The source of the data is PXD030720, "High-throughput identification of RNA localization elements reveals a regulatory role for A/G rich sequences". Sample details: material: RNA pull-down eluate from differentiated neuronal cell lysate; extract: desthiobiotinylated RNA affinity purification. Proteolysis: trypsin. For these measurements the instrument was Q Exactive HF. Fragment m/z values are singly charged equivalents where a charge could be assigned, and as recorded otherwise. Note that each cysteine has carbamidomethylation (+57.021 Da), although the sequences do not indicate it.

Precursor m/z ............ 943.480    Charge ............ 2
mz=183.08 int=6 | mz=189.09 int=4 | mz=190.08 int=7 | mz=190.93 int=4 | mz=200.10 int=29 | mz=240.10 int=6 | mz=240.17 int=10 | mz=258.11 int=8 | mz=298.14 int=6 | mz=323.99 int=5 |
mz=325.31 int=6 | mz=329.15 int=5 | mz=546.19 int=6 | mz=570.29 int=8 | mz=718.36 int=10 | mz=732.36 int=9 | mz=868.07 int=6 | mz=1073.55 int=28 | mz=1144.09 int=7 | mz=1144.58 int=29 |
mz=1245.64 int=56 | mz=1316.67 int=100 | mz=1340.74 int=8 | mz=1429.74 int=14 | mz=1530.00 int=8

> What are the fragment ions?
  183.08 b(2)-17
  200.10 b(2)
  240.10 QE-18 internal
  258.11 QE internal
  329.15 b(3)
  570.29 b(5)
  718.36 y(6)
  1073.55 y(9)
  1144.58 y(10)
  1245.64 y(11)
  1316.67 y(12)
  1429.74 y(13)

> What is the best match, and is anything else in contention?
1) AQEQLATALQNLEEAEK	0.99

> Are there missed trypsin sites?
No, none.

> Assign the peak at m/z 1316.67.
m/z 1316.67, ion y(12), the last 12 residues (ATALQNLEEAEK), charge 1+.